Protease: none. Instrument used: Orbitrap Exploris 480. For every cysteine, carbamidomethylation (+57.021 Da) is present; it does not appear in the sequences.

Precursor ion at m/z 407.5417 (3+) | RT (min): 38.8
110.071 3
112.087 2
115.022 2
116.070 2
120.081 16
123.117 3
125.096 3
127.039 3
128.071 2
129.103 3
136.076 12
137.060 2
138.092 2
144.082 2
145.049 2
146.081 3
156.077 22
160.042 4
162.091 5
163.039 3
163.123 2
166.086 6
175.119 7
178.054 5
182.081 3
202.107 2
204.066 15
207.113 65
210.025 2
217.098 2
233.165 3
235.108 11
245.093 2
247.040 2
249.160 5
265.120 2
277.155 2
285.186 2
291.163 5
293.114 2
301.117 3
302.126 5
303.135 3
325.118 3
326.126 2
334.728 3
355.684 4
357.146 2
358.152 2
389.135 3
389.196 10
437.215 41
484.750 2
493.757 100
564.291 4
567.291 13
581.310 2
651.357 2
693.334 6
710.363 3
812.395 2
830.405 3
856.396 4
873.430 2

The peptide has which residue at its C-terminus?
R (arginine).

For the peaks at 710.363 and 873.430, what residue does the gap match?
The residue matching the gap of 163.067 is tyrosine (Y), residue mass 163.063.

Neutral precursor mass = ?
1219.603 Da, where the mass equals 3 times (m/z − 1.00728).

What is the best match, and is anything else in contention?
1. SFLYEYSRR - very high, 99%

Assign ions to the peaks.
112.087 = imm(R-17); 120.081 = imm(F); 136.076 = imm(Y); 175.119 = y1; 207.113 = a2; 217.098 = b2-18; 235.108 = b2; 249.160 = internal-LY-28; 265.120 = internal-YE-28; 277.155 = internal-LY; 291.163 = y4^2; 293.114 = internal-YE; 355.684 = y5^2; 437.215 = y6^2; 484.750 = y7-18^2; 493.757 = y7^2; 564.291 = y4-17; 567.291 = y8^2; 693.334 = y5-17; 710.363 = y5; 856.396 = y6-17; 873.430 = y6

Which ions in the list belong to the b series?
b2.

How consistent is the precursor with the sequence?
The mass error is +3.8 ppm, as the calculated m/z is 407.5401.

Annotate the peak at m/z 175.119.
m/z 175.119 is identified as y1, representing the last residue (R), charge 1+.